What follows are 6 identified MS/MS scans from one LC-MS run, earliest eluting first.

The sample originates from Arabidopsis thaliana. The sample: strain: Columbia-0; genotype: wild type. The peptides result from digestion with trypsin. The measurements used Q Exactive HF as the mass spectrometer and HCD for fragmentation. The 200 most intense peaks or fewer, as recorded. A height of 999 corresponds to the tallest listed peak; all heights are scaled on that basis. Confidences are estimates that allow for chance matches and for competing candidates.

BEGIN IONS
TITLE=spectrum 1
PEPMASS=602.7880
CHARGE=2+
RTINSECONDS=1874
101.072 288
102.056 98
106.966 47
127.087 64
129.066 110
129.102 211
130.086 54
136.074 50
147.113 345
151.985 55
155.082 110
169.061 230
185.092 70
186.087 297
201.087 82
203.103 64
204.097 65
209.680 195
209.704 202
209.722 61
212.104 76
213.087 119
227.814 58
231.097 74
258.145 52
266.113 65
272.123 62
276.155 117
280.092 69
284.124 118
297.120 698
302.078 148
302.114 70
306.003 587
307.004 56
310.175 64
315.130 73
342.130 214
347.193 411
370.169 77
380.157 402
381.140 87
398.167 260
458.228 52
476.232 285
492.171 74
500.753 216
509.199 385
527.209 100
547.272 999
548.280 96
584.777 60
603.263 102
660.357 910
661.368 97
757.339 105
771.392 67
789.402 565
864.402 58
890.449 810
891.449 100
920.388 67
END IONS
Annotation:
147.113,y1
276.155,y2
347.193,y3
476.232,y4
547.272,y5
660.357,y6
789.402,y7
890.449,y8
315.130,b3
129.102,y1-18
130.086,y1-17
258.145,y2-18
458.228,y4-18
771.392,y7-18
500.753,y9-18^2
169.061,b2-18
297.120,b3-18
398.167,b4-18
527.209,b5-18
102.056,a1
186.087,internal-GQ
201.087,internal-AE
203.103,internal-TE-28
213.087,internal-TE-18
231.097,internal-TE
272.123,internal-AEA
101.072,imm Q
548.280,y5+i
891.449,y8+i
Match: EGQTEIAEAEK (0.99)
Neutral mass: 1203.561 Da; Residues the ladder does not order: E1-Q3

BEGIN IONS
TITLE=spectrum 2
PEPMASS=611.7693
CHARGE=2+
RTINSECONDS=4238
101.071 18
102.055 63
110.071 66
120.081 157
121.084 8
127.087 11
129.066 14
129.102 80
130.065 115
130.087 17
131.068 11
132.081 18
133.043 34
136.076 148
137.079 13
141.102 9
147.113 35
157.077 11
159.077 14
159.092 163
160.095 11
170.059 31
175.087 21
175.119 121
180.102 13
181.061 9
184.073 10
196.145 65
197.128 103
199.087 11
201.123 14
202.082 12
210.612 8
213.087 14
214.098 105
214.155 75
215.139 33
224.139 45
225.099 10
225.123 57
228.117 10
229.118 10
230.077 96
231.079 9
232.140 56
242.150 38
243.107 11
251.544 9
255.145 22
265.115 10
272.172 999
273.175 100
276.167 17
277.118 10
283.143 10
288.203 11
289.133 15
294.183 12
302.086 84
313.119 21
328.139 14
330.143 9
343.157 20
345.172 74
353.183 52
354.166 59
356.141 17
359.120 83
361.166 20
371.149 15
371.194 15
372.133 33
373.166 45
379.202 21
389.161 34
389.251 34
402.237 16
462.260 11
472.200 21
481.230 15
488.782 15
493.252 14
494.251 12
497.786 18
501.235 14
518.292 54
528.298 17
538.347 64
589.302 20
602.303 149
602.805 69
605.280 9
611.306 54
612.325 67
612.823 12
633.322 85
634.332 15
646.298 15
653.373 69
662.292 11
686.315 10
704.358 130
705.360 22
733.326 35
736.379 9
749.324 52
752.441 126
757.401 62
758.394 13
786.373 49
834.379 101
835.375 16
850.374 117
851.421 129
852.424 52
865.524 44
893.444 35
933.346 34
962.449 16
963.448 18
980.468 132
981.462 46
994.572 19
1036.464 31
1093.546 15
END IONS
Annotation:
175.119,y1
272.172,y2
662.292,y6
749.324,y7
850.374,y8
373.166,b2
255.145,y2-17
786.373,y8-64
345.172,a2
159.092,imm W
160.095,imm W+i
273.175,y2+i
Match: WWTSGAM[+15.9949]DPR (0.99)
Neutral mass: 1221.524 Da; Residues the ladder does not order: G5-D8
Further peaks fit a co-eluting peptide: QLEFADEITR (2+), giving b2 242.150, y2 276.167, b3 371.194, y3 389.251, y4 518.292, b5 589.302, y5 633.322, y6 704.358, y7 851.421, y8 980.468, y9 1093.546

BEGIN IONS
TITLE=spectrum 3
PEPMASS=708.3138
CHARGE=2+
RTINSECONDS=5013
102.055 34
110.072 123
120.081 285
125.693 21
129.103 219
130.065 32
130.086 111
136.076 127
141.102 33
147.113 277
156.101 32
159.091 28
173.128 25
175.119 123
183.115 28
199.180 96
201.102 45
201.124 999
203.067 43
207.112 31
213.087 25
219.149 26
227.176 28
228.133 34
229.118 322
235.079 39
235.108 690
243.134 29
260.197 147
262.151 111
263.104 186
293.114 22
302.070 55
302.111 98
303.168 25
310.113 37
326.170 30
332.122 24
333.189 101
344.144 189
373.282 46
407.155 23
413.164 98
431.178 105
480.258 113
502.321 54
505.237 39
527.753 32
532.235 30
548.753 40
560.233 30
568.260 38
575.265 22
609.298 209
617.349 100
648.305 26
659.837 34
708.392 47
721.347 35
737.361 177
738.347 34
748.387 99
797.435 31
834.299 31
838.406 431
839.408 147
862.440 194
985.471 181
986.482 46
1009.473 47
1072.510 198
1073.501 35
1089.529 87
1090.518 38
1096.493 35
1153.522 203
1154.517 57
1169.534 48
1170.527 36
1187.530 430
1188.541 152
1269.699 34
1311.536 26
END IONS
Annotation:
147.113,y1
260.197,y2
373.282,y3
502.321,y4
617.349,y5
748.387,y6
862.440,y7
1009.473,y8
505.237,y8^2
1096.493,y9
548.753,y9^2
1153.522,y10
263.104,b2
407.155,b4
129.103,y1-18
130.086,y1-17
1089.529,y10-64
568.260,y10-18^2
302.111,b3-18
235.108,a2
102.055,imm E
120.081,imm F
1154.517,y10+i
Match: DFGSM[+15.9949]NMDELLK (0.99)
Neutral mass: 1414.613 Da; Residues the ladder does not order: D1-F2

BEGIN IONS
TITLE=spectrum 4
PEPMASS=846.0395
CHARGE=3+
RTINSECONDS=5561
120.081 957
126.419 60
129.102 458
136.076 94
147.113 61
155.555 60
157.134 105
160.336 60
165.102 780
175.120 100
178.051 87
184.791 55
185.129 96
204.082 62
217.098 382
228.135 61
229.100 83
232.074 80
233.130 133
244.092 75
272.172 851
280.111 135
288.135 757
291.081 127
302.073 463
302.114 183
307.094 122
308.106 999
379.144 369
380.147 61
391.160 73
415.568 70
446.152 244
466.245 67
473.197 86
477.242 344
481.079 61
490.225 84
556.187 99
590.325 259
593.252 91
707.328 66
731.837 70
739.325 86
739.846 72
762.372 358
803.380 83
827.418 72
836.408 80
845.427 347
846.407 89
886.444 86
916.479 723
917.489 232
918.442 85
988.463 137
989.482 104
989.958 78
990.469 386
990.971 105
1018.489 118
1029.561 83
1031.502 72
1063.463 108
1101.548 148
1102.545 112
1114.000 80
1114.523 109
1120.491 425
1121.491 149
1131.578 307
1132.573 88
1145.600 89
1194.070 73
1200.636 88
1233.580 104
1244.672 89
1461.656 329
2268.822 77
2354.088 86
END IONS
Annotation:
175.120,y1
477.242,y5
590.325,y6
762.372,y8
1063.463,y11
1120.491,y12
1233.580,y13
739.325,y15^2
803.380,y16^2
308.106,b2
379.144,b3
280.111,a2
228.135,internal-IGG
244.092,internal-GGE
120.081,imm F
136.076,imm Y
380.147,b3+i
1121.491,y12+i
Match: FC[+57.0215]AYEM[+15.9949]LKPM[+15.9949]IGGEDGDIGTSGR (0.99)
Neutral mass: 2535.097 Da; Residues the ladder does not order: F1-C2, Y4-L7, P9-M10, G13-D15, G16-D17, G19-G22

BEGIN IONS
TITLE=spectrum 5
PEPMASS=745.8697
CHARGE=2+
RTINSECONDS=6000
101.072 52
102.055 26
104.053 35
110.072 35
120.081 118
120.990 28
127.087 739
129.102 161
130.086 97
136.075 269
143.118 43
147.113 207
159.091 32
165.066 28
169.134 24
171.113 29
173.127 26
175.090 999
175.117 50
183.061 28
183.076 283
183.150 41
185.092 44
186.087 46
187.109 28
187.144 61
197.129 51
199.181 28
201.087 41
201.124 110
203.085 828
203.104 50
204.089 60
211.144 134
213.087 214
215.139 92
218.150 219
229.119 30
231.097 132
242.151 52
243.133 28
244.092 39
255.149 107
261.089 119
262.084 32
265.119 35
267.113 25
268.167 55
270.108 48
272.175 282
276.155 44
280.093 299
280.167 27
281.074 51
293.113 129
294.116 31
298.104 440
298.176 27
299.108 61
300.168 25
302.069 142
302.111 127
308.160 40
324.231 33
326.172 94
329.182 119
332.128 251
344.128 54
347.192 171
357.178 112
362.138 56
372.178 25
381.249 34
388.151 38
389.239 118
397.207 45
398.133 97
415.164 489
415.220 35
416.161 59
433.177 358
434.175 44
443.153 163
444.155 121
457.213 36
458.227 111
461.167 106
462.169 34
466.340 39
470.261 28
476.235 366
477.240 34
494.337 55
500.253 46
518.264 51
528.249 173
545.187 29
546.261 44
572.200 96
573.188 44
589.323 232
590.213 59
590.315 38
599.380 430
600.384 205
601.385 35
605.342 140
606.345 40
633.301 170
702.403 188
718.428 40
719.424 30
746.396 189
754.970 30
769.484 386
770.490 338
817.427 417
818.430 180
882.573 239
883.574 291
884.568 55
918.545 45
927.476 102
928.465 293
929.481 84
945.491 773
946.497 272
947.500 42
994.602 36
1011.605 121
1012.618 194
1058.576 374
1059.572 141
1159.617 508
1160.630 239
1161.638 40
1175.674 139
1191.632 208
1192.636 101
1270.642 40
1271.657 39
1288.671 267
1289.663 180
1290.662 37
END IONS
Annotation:
147.113,y1
218.150,y2
347.192,y3
476.235,y4
589.323,y5
702.403,y6
817.427,y7
945.491,y8
1058.576,y9
1159.617,y10
1288.671,y11
203.085,b2
332.128,b3
433.177,b4
546.261,b5
129.102,y1-18
130.086,y1-17
201.124,y2-17
329.182,y3-18
458.227,y4-18
927.476,y8-18
928.465,y8-17
1270.642,y11-18
415.164,b4-18
528.249,b5-18
175.090,a2
518.264,a5
183.076,internal-EA-18
187.144,internal-TI-28
197.129,internal-TI-18
201.087,internal-EA
203.104,internal-ET-28
213.087,internal-ET-18
215.139,internal-TI
229.119,internal-DL
231.097,internal-ET
242.151,internal-IQ
243.133,internal-IE
244.092,internal-QD
261.089,internal-ME
344.128,internal-MET-18
357.178,internal-IQD
362.138,internal-MET
372.178,internal-IEE
470.261,internal-IQDL
101.072,imm Q
102.055,imm E
104.053,imm M
204.089,b2+i
477.240,y4+i
818.430,y7+i
946.497,y8+i
947.500,y8+2i
1059.572,y9+i
1160.630,y10+i
1161.638,y10+2i
1289.663,y11+i
1290.662,y11+2i
Match: AMETIQDLIEEAK (0.90)
Neutral mass: 1489.725 Da; Residues the ladder does not order: A1-M2

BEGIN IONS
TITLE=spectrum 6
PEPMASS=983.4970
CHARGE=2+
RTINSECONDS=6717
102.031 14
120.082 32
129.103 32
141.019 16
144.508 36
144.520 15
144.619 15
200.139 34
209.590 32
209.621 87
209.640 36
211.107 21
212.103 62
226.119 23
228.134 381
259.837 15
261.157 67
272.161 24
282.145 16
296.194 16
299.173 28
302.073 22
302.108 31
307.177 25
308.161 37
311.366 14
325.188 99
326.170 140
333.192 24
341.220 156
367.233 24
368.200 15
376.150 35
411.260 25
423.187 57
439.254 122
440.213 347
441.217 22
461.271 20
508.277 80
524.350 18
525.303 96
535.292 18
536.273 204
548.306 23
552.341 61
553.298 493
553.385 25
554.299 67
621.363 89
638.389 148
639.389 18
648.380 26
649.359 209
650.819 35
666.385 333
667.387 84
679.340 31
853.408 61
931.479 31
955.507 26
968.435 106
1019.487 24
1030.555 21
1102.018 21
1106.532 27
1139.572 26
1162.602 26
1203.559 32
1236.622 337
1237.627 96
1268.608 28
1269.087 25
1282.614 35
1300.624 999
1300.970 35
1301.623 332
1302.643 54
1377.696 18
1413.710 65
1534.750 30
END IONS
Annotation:
333.192,y2
1019.487,y8
1203.559,y10
1300.624,y11
650.819,y11^2
1413.710,y12
212.103,b2
325.188,b3
440.213,b4
553.298,b5
666.385,b6
129.103,y1-18
1139.572,y10-64
1236.622,y11-64
1282.614,y11-18
307.177,b3-18
308.161,b3-17
423.187,b4-17
535.292,b5-18
536.273,b5-17
649.359,b6-17
525.303,a5
638.389,a6
282.145,internal-PPS
326.170,internal-PLD
439.254,internal-PLDL
552.341,internal-PLDLL
441.217,b4+i
554.299,b5+i
639.389,a6+i
667.387,b6+i
1237.627,y11-64+i
1301.623,y11+i
Match: NPLDLLPPSPM[+15.9949]VLDDWK (0.90)
Neutral mass: 1964.979 Da; Residues the ladder does not order: N1-P2, P8-S9, P10-D15, W16-K17